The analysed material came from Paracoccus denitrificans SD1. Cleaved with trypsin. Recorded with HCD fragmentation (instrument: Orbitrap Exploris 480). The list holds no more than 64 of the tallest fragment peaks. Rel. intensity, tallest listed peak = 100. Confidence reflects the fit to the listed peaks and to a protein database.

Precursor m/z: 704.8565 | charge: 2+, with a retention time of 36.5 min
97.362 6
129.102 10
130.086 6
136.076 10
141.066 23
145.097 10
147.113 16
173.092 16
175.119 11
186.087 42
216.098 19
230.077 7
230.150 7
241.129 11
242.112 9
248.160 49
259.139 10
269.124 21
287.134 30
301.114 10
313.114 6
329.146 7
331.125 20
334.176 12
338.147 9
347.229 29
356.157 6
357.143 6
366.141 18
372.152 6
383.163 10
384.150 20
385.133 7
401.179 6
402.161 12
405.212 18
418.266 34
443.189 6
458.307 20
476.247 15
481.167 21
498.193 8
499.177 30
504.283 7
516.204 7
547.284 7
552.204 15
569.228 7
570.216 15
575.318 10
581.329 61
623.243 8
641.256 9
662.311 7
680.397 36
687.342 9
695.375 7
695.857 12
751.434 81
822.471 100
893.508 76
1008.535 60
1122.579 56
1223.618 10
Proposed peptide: GGATNDAAAVYAVTK (secure, 99%)
PTMs: none
Formula: C60H97N17O22
Monoisotopic mass: 1407.6994 Da
Protein: Carbohydrate ABC transporter substrate-binding protein, CUT1 family (Pden_4387, A1BAA7)
Species: Paracoccus denitrificans
Labelled peaks:
y1-H2O+: 129.10
y1-NH3+: 130.09
Imm-Y: 136.08
internal-AT-CO: 145.10
y1+: 147.11
internal-AT: 173.09
b3+: 186.09
internal-TN: 216.10
internal-ND: 230.08
y2-H2O+: 230.15
y2+: 248.16
a4+: 259.14
b4-H2O+: 269.12
b4+: 287.13
internal-NDA: 301.11
internal-TND-H2O: 313.11
internal-DAAA: 329.15
internal-TND: 331.13
internal-AVY: 334.18
y3+: 347.23
internal-NDAA: 372.15
b5-H2O+: 383.16
b5-NH3+: 384.15
b5+: 401.18
internal-ATND: 402.16
internal-AAVY: 405.21
y4+: 418.27
b6-H2O+: 498.19
b6-NH3+: 499.18
b6+: 516.20
b7-H2O+: 569.23
b7-NH3+: 570.22
y5+: 581.33
b8-NH3+: 641.26
y6+: 680.40
precursor-H2O++: 695.86
y7+: 751.43
y8+: 822.47
y9+: 893.51
y10+: 1008.54
y11+: 1122.58
y12+: 1223.62